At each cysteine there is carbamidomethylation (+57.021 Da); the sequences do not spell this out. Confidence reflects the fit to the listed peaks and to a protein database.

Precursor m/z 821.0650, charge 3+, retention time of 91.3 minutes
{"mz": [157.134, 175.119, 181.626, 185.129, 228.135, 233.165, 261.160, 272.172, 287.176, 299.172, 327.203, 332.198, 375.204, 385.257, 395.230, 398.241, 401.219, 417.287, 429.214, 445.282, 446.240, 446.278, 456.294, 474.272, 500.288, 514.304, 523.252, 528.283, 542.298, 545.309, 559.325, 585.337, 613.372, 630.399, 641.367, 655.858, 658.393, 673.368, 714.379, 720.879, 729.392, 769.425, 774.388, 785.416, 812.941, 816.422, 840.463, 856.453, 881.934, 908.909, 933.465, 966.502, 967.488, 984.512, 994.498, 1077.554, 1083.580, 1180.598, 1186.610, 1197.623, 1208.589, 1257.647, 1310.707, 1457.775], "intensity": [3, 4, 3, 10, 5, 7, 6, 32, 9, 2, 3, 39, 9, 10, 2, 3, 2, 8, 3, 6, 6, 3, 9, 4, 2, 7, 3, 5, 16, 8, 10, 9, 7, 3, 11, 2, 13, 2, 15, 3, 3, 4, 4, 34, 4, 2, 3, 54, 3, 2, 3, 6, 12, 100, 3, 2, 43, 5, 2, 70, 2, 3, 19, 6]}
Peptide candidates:
#1 IDM[+15.9949]LECDHQLIQEALIFDNK (confidence 55%)
#2 another sequence or form (confidence 45%)
Precursor neutral mass: 2460.173 Da
Peak labels: 261.160 (y2), 523.252 (y4), 1077.554 (y9)
Likely also present: LAFLNVQAAEEALPR (2+, m/z 821.45): 175.119 (y1), 185.129 (b2), 272.172 (y2), 332.198 (b3), 385.257 (y3), 445.282 (b4), 456.294 (y4), 559.325 (b5), 585.337 (y5), 658.393 (b6), 714.379 (y6), 785.416 (y7), 856.453 (y8), 984.512 (y9), 1083.580 (y10), 1186.610 (b11), 1197.623 (y11), 1257.647 (b12), 1310.707 (y12), 1457.775 (y13)

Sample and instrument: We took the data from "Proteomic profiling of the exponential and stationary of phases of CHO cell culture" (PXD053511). The sample was sourced from Cricetulus griseus. Proteolysis: trypsin. Acquisition details: instrument Orbitrap Eclipse, fragmentation HCD.